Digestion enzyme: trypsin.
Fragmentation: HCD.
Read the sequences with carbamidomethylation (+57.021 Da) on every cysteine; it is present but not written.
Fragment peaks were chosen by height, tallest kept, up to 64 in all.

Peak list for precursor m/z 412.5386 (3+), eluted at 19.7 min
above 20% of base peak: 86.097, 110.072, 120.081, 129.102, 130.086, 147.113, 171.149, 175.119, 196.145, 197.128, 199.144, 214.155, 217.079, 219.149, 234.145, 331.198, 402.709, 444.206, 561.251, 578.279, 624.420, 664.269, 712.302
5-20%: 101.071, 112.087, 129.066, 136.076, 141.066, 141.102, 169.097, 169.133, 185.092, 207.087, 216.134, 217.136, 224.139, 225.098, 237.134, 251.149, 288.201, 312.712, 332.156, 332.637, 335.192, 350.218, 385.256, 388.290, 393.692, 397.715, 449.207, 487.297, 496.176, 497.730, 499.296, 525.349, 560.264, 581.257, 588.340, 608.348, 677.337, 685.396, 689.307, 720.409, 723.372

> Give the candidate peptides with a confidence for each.
QLPAHDQDPSK
ID confidence: almost certain

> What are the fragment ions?
147.11 → y1
234.15 → y2
331.20 → y3
689.31 → y6
449.21 → y8^2
497.73 → y9^2
332.16 → y9^3
129.10 → y1-18
130.09 → y1-17
216.13 → y2-18
224.14 → b2-18
444.21 → b8-18^2
101.07 → a1
214.16 → a2
496.18 → int HDQD
664.27 → int PAHDQD
86.10 → imm L/I
110.07 → imm H